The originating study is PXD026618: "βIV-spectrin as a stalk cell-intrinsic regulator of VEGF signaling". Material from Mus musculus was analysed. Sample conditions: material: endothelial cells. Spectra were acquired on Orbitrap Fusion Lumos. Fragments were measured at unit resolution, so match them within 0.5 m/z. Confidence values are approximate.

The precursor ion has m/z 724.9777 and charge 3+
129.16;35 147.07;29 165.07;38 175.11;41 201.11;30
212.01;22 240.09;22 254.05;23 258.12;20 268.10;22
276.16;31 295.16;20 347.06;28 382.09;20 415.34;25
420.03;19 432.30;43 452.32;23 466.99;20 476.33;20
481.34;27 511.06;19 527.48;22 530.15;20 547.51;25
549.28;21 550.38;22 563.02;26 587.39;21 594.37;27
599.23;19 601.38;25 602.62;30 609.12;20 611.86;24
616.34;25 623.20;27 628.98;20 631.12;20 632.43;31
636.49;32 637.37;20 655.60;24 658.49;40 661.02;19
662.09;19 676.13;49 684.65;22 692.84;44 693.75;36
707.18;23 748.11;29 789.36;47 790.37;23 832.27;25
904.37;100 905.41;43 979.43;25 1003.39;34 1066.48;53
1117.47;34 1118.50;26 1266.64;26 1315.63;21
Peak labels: 175.11 (y1) | 258.12 (b2-H2O) | 276.16 (b2) | 347.06 (b3) | 432.30 (y3) | 530.15 (y4-NH3) | 550.38 (y9-H2O(2+)) | 563.02 (b5) | 658.49 (y11(2+)) | 676.13 (y5 or y17(3+)) | 789.36 (y6) | 790.37 (y6 M+1) | 904.37 (y7) | 905.41 (y7 M+1) | 1003.39 (y8) | 1117.47 (y9) | 1118.50 (y9 M+1) | 1315.63 (y11)
Peptide: M[+15.9949]QAESQS[+79.9663]PTNVDLEDKER, 80%; M[+15.9949]QAES[+79.9663]QSPTNVDLEDKER, 15%
Too few site-determining ions to place the modification firmly.
Protein match: 182 kDa tankyrase-1-binding protein (Tnks1bp1, P58871) | Protein's organism: Mus musculus